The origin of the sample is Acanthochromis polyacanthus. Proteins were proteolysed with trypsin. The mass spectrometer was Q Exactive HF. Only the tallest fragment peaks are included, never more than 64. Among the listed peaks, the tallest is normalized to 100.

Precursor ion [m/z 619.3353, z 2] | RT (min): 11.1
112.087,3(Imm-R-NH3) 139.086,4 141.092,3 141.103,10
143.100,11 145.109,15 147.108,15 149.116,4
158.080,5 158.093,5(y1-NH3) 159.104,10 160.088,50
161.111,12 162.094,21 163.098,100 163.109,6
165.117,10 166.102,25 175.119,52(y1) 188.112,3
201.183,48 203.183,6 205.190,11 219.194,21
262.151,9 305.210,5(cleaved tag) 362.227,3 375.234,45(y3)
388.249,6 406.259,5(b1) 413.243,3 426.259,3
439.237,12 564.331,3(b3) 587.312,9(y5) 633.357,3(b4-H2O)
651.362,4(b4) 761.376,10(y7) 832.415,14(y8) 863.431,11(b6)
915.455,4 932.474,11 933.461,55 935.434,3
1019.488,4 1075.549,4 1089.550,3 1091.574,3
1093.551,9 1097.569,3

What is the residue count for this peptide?
9 residues long.

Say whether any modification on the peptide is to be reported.
Yes (an iTRAQ 8-plex tag on the N-terminus).

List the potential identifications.
[iTRAQ8plex]-TASSPDSLR
Confidence: 99%
Could also be: -

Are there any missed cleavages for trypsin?
Zero missed sites.

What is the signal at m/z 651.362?
The signal at m/z 651.362 corresponds to b4, namely the first 4 residues (TASS), charge 1+.

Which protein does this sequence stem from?
Plexin-A1 (A0A3Q1G4R9), residues 1624 to 1632; number of other genes with the same peptide: 3.

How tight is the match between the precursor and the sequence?
A theoretical m/z of 619.3381 puts the error at -4.6 ppm.